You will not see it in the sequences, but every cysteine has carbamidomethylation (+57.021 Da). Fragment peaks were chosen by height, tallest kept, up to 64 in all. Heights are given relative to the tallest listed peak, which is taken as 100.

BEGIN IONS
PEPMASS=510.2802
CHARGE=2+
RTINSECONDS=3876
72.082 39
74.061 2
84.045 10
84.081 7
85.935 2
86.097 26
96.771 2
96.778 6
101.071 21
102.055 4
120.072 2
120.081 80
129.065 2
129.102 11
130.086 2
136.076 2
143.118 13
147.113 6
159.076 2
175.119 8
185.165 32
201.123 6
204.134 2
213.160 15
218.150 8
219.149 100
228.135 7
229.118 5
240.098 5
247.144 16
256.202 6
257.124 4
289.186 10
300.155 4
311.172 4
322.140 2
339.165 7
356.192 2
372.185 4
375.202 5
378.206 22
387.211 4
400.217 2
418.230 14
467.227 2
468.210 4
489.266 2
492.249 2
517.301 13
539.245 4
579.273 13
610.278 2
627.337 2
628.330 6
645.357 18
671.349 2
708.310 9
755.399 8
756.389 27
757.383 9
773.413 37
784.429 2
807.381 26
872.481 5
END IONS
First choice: FVQQVEAAK
P(correct): 99%
Mods: none
Elemental formula: C46H74N12O14
Precursor error: +1.1 ppm
Matched intensity: 69%
Bond coverage: 8 of 8
Observed mass: 1018.546 Da
Peak identities: 147.113 (y1); 218.150 (y2); 289.186 (y3); 418.230 (y4); 517.301 (y5); 645.357 (y6); 773.413 (y7); 387.211 (y7^2+); 872.481 (y8); 247.144 (b2); 375.202 (b3); 129.102 (y1-H2O); 130.086 (y1-NH3); 201.123 (y2-NH3); 400.217 (y4-H2O); 628.330 (y6-NH3); 755.399 (y7-H2O); 756.389 (y7-NH3); 378.206 (y7-H2O^2+); 219.149 (a2); 228.135 (int(VQ)); 229.118 (int(VE)); 257.124 (int(QQ)); 300.155 (int(VEA)); 356.192 (int(VQQ)); 72.082 (immonium V); 84.045 (immonium E-H2O); 84.081 (immonium K-NH3); 101.071 (immonium Q); 102.055 (immonium E); 120.081 (immonium F)

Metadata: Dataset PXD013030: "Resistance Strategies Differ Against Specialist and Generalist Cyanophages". Experimental condition: organism: Synechococcus; treatment: cyanophage infection. The peptides result from digestion with trypsin. The mass spectrometer used was Q Exactive, with HCD as the fragmentation method.